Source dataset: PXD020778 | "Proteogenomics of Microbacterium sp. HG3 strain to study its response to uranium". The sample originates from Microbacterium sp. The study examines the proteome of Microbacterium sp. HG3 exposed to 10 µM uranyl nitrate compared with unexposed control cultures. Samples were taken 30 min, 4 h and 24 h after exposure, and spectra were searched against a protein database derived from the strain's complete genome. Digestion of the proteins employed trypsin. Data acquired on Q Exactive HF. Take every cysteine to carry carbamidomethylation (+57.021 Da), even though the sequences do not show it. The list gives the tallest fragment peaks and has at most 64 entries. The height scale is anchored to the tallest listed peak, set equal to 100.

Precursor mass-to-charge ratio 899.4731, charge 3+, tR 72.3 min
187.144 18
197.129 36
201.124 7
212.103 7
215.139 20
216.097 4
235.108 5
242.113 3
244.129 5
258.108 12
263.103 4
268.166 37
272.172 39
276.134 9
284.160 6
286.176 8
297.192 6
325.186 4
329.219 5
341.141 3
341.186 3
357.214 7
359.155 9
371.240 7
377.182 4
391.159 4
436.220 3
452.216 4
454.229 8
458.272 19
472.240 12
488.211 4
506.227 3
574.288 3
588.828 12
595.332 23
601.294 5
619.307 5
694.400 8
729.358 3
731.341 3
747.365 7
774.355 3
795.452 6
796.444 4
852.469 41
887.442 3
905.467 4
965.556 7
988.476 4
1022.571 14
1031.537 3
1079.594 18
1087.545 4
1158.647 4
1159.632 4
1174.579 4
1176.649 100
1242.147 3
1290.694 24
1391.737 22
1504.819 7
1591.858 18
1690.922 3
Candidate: LTAADFQGTTVSLTNPGGIGTVHSVPR [near certain]
PTMs: none
Precursor mass error: +1.7 ppm
Bonds covered: 22 of 26
Marked peaks:
a2	187.144
b2-H2O	197.129
internal TV	201.124
internal NP	212.103
b2	215.139
internal TN	216.097
internal DF-CO	235.108
internal TAA	244.129
internal AAD	258.108
internal DF	263.103
b3-H2O	268.166
y2	272.172
internal FQ	276.134
internal SVP	284.160
b3	286.176
internal PGGI	325.186
a4	329.219
b4	357.214
internal TAAD	359.155
y3	371.240
internal DFQ	391.159
b5-H2O	454.229
y4	458.272
b5	472.240
y12²⁺	588.828
y5	595.332
b6-H2O	601.294
b6	619.307
y6	694.400
b7-H2O	729.358
b7	747.365
y7	795.452
y8	852.469
y9	965.556
b10-H2O	988.476
y10	1022.571
y11	1079.594
b11-H2O	1087.545
y12-H2O	1158.647
y12-NH3	1159.632
b12-H2O	1174.579
y12	1176.649
y13	1290.694
y14	1391.737
y15	1504.819
y16	1591.858
y17	1690.922